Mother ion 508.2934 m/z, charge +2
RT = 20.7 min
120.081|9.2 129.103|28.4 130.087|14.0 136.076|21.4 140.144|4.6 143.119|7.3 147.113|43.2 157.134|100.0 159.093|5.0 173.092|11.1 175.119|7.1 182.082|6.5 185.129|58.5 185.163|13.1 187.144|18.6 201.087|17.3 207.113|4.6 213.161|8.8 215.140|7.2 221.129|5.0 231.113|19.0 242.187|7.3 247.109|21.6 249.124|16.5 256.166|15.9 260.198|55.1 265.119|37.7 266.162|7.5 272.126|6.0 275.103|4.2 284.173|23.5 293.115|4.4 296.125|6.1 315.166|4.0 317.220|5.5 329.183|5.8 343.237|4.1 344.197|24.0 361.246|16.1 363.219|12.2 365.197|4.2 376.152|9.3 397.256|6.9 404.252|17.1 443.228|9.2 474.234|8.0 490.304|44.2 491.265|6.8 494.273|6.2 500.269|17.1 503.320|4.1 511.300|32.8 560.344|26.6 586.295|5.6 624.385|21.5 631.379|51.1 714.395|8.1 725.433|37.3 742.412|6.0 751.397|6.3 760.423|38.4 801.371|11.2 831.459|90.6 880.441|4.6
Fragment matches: 147.113 (y1); 317.220 (y3); 404.252 (y4); 503.320 (y5); 560.344 (y6); 631.379 (y7); 760.423 (y8); 831.459 (y9); 185.129 (b2); 256.166 (b3); 129.103 (y1-H2O); 130.087 (y1-NH3); 742.412 (y8-H2O); 157.134 (a2); 173.092 (internal AE-CO); 201.087 (internal AE); 272.126 (internal AEA); 315.166 (internal AGVS)
Candidate peptides:
  ALAEAGVSAVK (0.99)
Mods: none
Chemical formula: C44H78N12O15
Intensity explained: 46%
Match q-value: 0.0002
Observed mass: 1014.572 Da
Order not shown by the fragments: A1-L2, A9-V10

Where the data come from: Enzymatic digestion was performed using trypsin. These are HCD spectra acquired on LTQ Orbitrap Elite.